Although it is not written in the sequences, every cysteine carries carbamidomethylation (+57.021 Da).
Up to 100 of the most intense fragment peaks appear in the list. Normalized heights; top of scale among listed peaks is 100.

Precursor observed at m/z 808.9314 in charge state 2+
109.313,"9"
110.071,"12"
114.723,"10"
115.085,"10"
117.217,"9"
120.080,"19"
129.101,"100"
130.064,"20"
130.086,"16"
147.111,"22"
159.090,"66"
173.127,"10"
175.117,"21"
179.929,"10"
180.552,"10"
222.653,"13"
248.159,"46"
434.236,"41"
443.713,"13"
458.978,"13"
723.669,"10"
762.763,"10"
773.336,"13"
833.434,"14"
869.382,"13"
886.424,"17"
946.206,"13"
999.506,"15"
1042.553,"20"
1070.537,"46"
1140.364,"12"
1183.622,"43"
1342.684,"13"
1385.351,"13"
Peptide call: EERTQELIAIWTK
Certainty: 0.99
Modifications: none
Molecular formula: C72H117N19O23
Theoretical neutral mass: 1615.8570 Da
Precursor mass error: -5.4 ppm
Matched intensity: 61%
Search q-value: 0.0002
From protein: DNA-directed RNA polymerase subunit beta' (rpoC, Q8CJT1)
Location: 763-775
Species: Streptomyces coelicolor
Precursor neutral mass: 1615.848 Da
Residues whose order the peaks leave open: E1-E6
Fragment matches: 147.111 = y(1), 248.159 = y(2), 434.236 = y(3), 773.336 = b(6), 886.424 = b(7), 443.713 = b(7)++, 999.506 = b(8), 1070.537 = b(9), 1183.622 = b(10), 129.101 = y(1)-H2O, 130.086 = y(1)-NH3, 159.090 = Imm-W

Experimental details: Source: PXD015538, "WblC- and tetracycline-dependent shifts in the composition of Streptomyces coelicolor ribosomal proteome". Organism(s): Streptomyces coelicolor A3(2). Experimental condition: strain: A3(2); material: 70S ribosome fraction; genotype: wild type; treatment: untreated. Digested with trypsin. Mass spectrometer: Q Exactive. Fragmentation method: HCD.